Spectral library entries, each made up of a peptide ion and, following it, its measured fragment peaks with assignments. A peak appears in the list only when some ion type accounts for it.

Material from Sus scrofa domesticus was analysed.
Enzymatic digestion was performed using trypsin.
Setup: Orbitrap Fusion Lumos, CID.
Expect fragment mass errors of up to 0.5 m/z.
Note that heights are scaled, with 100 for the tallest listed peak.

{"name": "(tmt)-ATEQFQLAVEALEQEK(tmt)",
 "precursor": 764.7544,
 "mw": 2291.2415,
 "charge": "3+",
 "mz_array": [317.14, 376.15, 377.12, 505.26, 506.40, 524.29, 559.89, 609.35, 633.37, 673.97, 700.23, 709.19, 744.17, 830.49, 875.32, 934.47, 946.47, 949.97, 959.08, 1047.49, 1118.58, 1217.56, 1218.52],
 "intensity_array": [5, 38, 6, 32, 5, 10, 28, 45, 34, 65, 11, 50, 18, 38, 9, 4, 6, 4, 100, 9, 10, 13, 6],
 "ion": ["y3^2", "y1", "y1 isotope", "y2", "y2 isotope", "b7^2", "b8^2", "b9^2", "y3", "b10^2", "b11-H2O^2", "b11^2", "y11^2", "b13^2", "y5", "b6", "y6", "b15-H2O^2", "b15^2", "b7", "b8", "b9", "b9 isotope"]}
Est. probability: 99%